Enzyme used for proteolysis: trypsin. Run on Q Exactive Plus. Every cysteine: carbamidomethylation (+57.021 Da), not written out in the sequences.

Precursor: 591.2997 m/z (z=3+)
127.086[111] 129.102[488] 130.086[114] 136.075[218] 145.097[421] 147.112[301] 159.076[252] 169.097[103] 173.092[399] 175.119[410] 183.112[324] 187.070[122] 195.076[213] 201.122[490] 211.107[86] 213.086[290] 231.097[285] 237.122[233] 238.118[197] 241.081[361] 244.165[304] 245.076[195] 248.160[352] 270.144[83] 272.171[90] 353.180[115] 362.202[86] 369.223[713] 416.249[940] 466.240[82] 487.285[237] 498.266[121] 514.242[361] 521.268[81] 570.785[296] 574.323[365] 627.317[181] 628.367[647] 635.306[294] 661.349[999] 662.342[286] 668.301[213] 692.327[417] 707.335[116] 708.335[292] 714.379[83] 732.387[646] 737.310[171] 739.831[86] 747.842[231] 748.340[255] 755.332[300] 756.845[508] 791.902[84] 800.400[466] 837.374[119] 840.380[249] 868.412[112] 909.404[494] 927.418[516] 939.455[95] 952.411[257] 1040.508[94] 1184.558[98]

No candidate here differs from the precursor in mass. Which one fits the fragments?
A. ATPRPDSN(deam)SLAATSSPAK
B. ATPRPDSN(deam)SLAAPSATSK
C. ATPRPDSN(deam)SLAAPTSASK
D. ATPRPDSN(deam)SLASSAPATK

Answer: D, ATPRPDSN(deam)SLASSAPATK.

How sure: 90%
Interpreted peaks:
129.102	y1-H2O
130.086	y1-NH3
145.097	a2
147.112	y1
173.092	b2
248.160	y2
270.144	b3
416.249	y4
466.240	internal PRPD
487.285	y5
574.323	y6
661.349	y7
668.301	internal PRPDSN(deam)
708.335	b7-NH3
714.379	y8-H2O
732.387	y8
800.400	y16^2+
840.380	b8
909.404	b9-H2O
927.418	b9
1040.508	b10